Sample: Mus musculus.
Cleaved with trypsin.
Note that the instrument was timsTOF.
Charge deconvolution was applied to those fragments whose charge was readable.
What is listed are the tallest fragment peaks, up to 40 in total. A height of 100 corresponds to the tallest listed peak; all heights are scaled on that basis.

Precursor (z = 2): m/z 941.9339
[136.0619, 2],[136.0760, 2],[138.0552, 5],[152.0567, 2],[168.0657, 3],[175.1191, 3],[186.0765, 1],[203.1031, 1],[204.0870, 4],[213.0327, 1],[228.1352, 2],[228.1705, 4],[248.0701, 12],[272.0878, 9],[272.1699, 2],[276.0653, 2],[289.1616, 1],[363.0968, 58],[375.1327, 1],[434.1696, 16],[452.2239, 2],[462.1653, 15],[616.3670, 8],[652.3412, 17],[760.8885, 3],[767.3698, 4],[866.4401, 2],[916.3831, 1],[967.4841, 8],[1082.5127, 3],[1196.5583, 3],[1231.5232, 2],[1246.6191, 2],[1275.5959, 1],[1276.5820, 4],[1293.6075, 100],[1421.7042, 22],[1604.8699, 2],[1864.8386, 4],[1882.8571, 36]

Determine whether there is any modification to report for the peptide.
Yes, namely carbamidomethylation on C2.

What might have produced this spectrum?
SC[Carbamidomethyl]DVKPNDTVDSLYNR (99%)

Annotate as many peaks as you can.
y11 (1293.61), b3 (363.10), parent (1882.86), y12 (1421.70), y5 (652.34), a4 (434.17), b4 (462.17), b2 (248.07), y8 (967.48), internal-VK (228.17), y11-NH3 (1276.58), y6 (767.37), y10 (1196.56), y1 (175.12), y9 (1082.51), y13 2+ (760.89), b11 (1231.52), immonium Y (136.08), internal-C[Carbamidomethyl]D (276.07), y3 (452.22), y7 (866.44), internal-C[Carbamidomethyl]DV (375.13), b8 (916.38), y2 (289.16), y11-H2O (1275.60)

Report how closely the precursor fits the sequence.
We calculate m/z 941.9336, so the error is +0.3 ppm.

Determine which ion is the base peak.
Identity of m/z 1293.6075: y11 - the last 11 residues (PNDTVDSLYNR), charge 1+.

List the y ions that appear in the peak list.
y1, y2, y3, y5, y6, y7, y8, y9, y10, y11, y12 and y13.

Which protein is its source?
Mitochondrial 10-formyltetrahydrofolate dehydrogenase (Aldh1l2, Q8K009), residues 173 to 188.